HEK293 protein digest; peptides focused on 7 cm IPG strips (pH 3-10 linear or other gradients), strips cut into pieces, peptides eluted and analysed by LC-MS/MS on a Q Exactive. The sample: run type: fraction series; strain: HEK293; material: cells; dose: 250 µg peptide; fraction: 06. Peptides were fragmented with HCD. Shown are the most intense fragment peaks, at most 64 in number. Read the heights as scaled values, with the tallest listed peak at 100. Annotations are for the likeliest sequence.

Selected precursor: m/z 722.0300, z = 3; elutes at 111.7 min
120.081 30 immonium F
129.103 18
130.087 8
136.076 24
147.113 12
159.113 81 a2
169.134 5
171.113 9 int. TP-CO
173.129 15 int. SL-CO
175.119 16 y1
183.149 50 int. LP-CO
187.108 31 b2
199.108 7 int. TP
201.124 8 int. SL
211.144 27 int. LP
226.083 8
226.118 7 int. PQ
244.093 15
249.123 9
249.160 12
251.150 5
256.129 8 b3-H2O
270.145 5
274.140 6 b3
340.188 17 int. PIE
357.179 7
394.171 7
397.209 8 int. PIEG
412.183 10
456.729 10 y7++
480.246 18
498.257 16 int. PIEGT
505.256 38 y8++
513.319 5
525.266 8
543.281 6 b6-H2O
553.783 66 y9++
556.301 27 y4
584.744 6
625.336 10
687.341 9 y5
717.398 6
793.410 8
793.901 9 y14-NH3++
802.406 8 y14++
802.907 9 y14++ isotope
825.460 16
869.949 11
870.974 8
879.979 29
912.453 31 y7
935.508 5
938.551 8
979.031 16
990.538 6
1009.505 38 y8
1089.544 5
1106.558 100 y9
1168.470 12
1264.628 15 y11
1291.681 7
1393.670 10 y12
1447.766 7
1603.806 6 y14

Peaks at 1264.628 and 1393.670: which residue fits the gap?
A residue mass of 129.043, that of glutamate (E), matches the observed gap of 129.042.

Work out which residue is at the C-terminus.
R = arginine.

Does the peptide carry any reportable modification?
No, none.

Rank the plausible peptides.
#1 SVSSSLPIEGTPPPQMPHFR, 99%

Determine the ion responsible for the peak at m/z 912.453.
At m/z 912.453 the ion is y7, which denotes the last 7 residues (PQMPHFR), charge 1+.

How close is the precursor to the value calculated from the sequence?
The expected m/z is 722.0334, making the error -4.7 ppm.

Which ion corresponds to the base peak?
At m/z 1106.558: y9, corresponding to the last 9 residues (PPPQMPHFR), charge 1+.